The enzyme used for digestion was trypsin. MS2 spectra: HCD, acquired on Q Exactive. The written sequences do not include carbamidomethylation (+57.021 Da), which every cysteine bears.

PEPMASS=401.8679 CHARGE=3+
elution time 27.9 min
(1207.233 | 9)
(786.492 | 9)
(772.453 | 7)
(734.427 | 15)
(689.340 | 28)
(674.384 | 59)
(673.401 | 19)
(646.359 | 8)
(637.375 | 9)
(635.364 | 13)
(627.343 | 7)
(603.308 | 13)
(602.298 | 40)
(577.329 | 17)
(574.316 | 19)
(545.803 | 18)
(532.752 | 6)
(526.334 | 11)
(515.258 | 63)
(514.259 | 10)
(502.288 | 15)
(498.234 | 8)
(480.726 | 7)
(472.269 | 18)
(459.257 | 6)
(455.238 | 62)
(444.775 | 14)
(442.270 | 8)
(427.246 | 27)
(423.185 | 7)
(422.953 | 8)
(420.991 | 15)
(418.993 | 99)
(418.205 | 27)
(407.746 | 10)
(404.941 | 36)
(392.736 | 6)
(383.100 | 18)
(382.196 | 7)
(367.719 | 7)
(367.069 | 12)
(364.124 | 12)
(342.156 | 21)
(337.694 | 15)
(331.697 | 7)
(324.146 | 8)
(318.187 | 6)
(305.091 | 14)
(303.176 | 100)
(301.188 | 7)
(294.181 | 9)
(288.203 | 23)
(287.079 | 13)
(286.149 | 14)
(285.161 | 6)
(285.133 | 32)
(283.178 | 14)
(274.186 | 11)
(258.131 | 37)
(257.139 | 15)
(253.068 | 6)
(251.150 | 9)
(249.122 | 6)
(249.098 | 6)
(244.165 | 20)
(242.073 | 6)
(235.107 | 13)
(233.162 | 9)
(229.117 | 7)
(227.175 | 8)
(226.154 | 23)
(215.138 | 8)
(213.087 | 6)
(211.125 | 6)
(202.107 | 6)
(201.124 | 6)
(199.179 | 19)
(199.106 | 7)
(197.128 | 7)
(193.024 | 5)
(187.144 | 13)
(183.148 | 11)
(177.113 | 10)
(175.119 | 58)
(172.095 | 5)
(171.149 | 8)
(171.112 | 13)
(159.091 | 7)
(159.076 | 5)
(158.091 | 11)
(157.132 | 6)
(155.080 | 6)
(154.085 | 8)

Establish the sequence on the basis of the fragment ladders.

In neutral form, the 3+ precursor at m/z 401.8679 has a mass of 1202.582 Da.

y series from the C-terminal end, starting value H2O + H+ (19.018):
y1 175.119: +156.101 = R
y2 303.176: +128.057 = Q
y3 418.205: +115.029 = D
y4 515.258: +97.053 = P
The last y ion falls 688.33 short of MH+, which corresponds to a gap, left open

Stepping through the b ions from the N-terminus, beginning from a proton (1.007):
b2 285.133: +284.126 = maybe F + H; order not shown
b3 342.156: +57.023 = G
b4 455.238: +113.082 = L/I
b6 689.340: +234.102 = maybe A + Y, or F + S, or H + P; order not shown

From these steps alone: <gap 284.126>GL<gap 234.102>PDQR. I and L are not distinguished.

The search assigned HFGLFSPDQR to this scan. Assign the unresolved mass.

The gap of 284.126 is HF, calculated 284.127.
The gap of 234.102 is FS, calculated 234.100.
The peptide's calculated mass is 1202.583 Da.

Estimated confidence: 0.99
Fragment annotation:
y1	175.119
y2	303.176
y3	418.205
y4	515.258
y4^2	258.131
b2	285.133
b3	342.156
b4	455.238
b6	689.340
y1-17	158.091
y2-17	286.149
y4-17	498.234
b3-18	324.146
a2	257.139
a4	427.246
p^2	602.298